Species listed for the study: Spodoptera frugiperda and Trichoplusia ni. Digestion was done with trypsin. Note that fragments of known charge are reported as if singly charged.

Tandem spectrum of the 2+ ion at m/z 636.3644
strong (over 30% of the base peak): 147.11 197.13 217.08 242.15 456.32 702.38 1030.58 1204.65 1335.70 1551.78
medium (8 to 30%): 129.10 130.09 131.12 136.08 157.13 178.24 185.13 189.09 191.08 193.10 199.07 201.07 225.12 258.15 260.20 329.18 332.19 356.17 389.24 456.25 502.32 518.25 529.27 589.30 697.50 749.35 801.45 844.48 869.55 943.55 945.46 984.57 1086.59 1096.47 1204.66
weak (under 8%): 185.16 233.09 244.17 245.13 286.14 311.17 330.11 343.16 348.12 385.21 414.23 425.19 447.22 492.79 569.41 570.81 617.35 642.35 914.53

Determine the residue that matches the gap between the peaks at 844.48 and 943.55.
The interval measures 99.07 and matches valine (V), residue mass 99.07.

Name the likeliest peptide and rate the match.
LQSVNIDILEK (99%)

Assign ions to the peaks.
147.11 is y1, 389.24 is y3, 502.32 is y4, 617.35 is y5, 844.48 is y7, 943.55 is y8, 1030.58 is y9, 242.15 is b2, 329.18 is b3, 129.10 is y1-H2O, 130.09 is y1-NH3, 258.15 is y2-H2O, 414.23 is y7-NH3^2, 570.81 is y10-H2O^2, 225.12 is b2-NH3, 311.17 is b3-H2O, 343.16 is int. NID, 456.25 is int. NIDI

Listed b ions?
b2 and b3.

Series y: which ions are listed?
y1, y3, y4, y5, y7, y8 and y9.